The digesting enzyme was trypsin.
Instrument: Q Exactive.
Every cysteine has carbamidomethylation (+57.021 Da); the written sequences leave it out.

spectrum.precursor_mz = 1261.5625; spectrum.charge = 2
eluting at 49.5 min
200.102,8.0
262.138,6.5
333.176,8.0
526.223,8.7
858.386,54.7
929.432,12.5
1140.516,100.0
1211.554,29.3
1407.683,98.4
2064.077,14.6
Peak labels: 200.10 = b3; 262.14 = y2; 333.18 = y3; 526.22 = PNAAGD internal; 858.39 = y9; 929.43 = y10; 1140.52 = y12; 1211.55 = y13; 1407.68 = y15
Suggested sequence: GAAVADDEEEGAPVAPNAPNAAGDAKD
Match confidence: 0.90
Alternatives: none
Modified residues: none | Formula: C103H160N30O44 | Calculated mass: 2521.1205 Da | Bonds covered: 8 of 26 | Measured neutral mass: 2521.110 Da | Residues the ladder does not order: G1-A3, V4-A12, P13-V14, P16-N17, P19-D24, K26-D27